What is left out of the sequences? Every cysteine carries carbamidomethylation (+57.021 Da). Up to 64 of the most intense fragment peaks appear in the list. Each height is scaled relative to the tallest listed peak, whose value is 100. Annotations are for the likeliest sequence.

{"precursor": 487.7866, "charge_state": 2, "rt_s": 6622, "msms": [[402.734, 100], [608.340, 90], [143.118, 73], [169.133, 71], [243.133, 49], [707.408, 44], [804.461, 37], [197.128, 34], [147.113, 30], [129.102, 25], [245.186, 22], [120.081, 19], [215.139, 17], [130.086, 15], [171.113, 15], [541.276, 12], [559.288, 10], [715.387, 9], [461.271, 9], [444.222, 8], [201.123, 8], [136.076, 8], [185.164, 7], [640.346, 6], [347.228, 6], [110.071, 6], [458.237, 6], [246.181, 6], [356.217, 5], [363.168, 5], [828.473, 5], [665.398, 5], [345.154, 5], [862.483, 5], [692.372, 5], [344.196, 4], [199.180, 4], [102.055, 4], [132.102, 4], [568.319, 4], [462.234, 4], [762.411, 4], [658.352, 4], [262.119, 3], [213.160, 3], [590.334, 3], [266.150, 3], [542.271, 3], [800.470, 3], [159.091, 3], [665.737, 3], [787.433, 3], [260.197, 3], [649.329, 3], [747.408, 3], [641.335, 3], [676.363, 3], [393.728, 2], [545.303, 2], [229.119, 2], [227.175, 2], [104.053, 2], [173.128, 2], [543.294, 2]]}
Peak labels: 147.113 -> y1 | 246.181 -> y2 | 347.228 -> y3 | 461.271 -> y4 | 608.340 -> y5 | 707.408 -> y6 | 804.461 -> y7 | 402.734 -> y7^2 | 171.113 -> b2 | 129.102 -> y1-H2O | 130.086 -> y1-NH3 | 590.334 -> y5-H2O | 787.433 -> y7-NH3 | 393.728 -> y7-H2O^2 | 143.118 -> a2 | 169.133 -> PV-CO internal | 173.128 -> TV-CO internal | 197.128 -> PV internal | 201.123 -> TV internal | 262.119 -> FN internal | 344.196 -> PVF internal | 345.154 -> FNT-H2O internal | 363.168 -> FNT internal | 458.237 -> PVFN internal | 462.234 -> VFNT internal | 559.288 -> PVFNT internal | 658.352 -> PVFNTV internal | 120.081 -> immonium F
Interpretation: GLPVFNTVK (confident, 99%)
Mods: none
Bond coverage: 7 of 8
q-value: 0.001
Taxon: Homo sapiens
Neutral mass: 973.559 Da
Peptide ends: one end was not made by the enzyme
Order not shown by the fragments: G1-L2

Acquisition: The sample under study is from Homo sapiens. Sample details: material: brain; extract: sarkosyl-insoluble fraction; method: label-free LC-MS/MS, Q Exactive Plus. Proteolysis was carried out with trypsin. Precursors were fragmented using HCD.